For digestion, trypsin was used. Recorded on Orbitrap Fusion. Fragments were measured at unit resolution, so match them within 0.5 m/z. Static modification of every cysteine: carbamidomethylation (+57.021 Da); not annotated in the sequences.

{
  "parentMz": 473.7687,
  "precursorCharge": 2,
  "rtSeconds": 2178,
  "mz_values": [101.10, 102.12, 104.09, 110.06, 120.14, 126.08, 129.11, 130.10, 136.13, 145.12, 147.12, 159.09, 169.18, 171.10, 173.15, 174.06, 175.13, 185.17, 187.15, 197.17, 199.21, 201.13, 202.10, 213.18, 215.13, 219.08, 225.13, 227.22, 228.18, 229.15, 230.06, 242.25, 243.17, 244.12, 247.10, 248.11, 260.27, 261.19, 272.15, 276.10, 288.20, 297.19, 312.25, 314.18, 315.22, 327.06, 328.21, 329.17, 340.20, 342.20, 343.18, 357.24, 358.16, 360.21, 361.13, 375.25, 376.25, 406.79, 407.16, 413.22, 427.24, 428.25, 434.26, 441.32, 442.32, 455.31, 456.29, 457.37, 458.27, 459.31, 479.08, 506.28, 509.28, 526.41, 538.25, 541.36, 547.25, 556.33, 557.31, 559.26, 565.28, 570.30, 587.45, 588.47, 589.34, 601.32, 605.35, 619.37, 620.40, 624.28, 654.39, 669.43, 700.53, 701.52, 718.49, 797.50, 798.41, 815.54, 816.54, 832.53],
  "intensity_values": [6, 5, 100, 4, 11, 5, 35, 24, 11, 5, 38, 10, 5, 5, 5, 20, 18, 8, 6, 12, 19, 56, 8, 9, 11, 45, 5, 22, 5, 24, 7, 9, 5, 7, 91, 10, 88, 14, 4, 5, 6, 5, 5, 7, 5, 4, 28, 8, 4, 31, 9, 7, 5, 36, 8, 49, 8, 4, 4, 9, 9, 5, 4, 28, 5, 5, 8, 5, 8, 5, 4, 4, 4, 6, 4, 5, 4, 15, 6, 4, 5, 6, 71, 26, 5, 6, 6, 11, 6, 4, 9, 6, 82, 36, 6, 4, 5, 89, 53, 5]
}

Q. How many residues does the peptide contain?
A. 8 amino acid residues.

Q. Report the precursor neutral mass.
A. Computed: 945.523 Da. Method: (m/z − 1.00728) × 2.

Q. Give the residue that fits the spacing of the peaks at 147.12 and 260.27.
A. gap=113.15; residue=leucine or isoleucine (L/I); residue mass=113.08

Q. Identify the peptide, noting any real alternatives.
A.
1. MDLLVDLK [confident]

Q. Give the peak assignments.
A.
| m/z | ion |
|---|---|
| 247.10 | b2+ |
| 815.54 | y7+ |
| 260.27 | y2+ |
| 700.53 | y6+ |
| 587.45 | y5+ |
| 816.54 | y7+ isotope |
| 375.25 | y3+ |
| 219.08 | a2+ |
| 147.12 | y1+ |
| 360.21 | b3+ |
| 701.52 | y6+ isotope |
| 129.11 | y1-H2O+ |
| 342.20 | b3-H2O+ |
| 588.47 | y5+ isotope |
| 229.15 | b2-H2O+ |
| 242.25 | y2-H2O+ |
| 376.25 | y3+ isotope |
| 361.13 | b3+ isotope |
| 357.24 | y3-H2O+ |
| 669.43 | b6-H2O+ |
| 455.31 | b4-H2O+ |
| 797.50 | y7-H2O+ |

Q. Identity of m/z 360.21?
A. m/z 360.21 is b3+: the first 3 residues (MDL), charge 1+.

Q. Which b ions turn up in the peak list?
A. b2 and b3.